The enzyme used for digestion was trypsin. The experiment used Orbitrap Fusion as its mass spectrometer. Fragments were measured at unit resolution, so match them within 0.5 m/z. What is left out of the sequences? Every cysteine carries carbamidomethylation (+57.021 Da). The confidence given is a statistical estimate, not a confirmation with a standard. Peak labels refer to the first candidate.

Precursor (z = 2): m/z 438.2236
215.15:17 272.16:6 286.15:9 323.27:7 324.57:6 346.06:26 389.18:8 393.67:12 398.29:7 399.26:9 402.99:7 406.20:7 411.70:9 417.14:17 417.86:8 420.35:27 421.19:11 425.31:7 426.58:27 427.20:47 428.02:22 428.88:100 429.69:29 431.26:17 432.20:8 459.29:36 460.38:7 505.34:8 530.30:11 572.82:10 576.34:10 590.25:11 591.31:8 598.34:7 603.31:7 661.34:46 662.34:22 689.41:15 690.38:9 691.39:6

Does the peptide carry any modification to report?
No, none to report.

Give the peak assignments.
428.88: p-H2O++
661.34: y6
459.29: y4
346.06: y3
662.34: y6 isotope
417.14: b4
215.15: b2
590.25: y5
530.30: b5
286.15: b3
399.26: b4-H2O
389.18: a4 or y7++
460.38: y4 isotope

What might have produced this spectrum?
#1 VDAMINGR [very strong, 99%]

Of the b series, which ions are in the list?
b2, b3, b4 and b5.